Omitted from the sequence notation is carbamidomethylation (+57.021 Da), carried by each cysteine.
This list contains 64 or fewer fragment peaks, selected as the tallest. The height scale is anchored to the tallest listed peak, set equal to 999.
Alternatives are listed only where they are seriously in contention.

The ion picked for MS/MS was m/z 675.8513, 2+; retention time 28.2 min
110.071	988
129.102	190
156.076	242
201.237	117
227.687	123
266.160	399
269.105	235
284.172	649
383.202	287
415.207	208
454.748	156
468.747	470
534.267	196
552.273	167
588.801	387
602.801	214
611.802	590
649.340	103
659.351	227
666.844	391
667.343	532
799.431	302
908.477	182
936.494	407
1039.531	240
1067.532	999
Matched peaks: y(2) (284.17) | y(3) (415.21) | y(4) (552.27) | b(7) (799.43) | b(8) (936.49) | b(8)(2+) (468.75) | b(9) (1067.53) | b(9)(2+) (534.27) | b(10)(2+) (602.80) | y(1)-H2O (129.10) | y(2)-H2O (266.16) | a(9) (1039.53) | prec-H2O(2+) (666.84) | prec-NH3(2+) (667.34) | internal HM (269.11) | immonium H (110.07)
Possible sequences:
1) SLREEALHMHK (confidence 90%)
Mods: none; Elemental formula: C57H95N19O17S; Calculated monoisotopic mass: 1349.6874 Da; Precursor mass error: +0.5 ppm; Explained intensity: 73%; Cleavages seen: 4 of 10; Protein's organism: Bacillus atrophaeus; Neutral mass: 1349.688 Da; Residues the ladder does not order: S1-L7

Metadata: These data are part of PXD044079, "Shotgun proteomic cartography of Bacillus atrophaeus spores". In terms of species, the sample is from Bacillus atrophaeus ATCC 9372. Recorded for this sample: strain: ATCC 9372; material: spores; extract: SDS-PAGE single band, trypsin digest. Proteins were proteolysed with trypsin. Source instrument: Q Exactive HF.